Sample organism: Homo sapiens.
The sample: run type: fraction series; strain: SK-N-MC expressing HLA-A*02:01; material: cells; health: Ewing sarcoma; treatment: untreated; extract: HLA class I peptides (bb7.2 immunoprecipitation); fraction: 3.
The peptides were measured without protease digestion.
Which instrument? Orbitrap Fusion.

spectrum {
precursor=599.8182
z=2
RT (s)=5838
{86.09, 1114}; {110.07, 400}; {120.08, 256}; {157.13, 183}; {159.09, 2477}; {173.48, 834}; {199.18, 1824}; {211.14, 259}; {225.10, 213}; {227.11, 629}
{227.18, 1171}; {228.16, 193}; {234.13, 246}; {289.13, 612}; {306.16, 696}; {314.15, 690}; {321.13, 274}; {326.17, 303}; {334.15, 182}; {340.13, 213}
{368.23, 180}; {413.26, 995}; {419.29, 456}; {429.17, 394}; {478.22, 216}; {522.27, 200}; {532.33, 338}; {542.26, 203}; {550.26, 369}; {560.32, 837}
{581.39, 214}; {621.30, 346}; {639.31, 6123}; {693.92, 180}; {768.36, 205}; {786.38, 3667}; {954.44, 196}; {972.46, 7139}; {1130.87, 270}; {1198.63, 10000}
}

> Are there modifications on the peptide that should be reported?
Nope.

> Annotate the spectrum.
{"227.11": "y2 +HA", "314.15": "y3 +S", "429.17": "y4 +D", "542.26": "y5 +L", "639.31": "y6 +P", "786.38": "y7 +F", "972.46": "y8 +W", "227.18": "b2 +LL", "413.26": "b3 +W", "560.32": "b4 +F", "621.30": "y6-H2O", "954.44": "y8-H2O", "199.18": "a2", "532.33": "a4", "1198.63": "precursor", "211.14": "internal PL", "225.10": "internal SH", "306.16": "internal WF-CO", "326.17": "internal PLD", "334.15": "internal WF", "340.13": "internal DSH", "550.26": "internal PLDSH", "86.09": "imm. L/I", "110.07": "imm. H", "120.08": "imm. F", "159.09": "imm. W"}

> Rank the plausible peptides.
LLWFPLDSHA - 99%

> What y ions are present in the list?
y2, y3, y4, y5, y6, y7 and y8.

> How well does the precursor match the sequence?
Theoretical m/z 599.8164; mass error +3.0 ppm.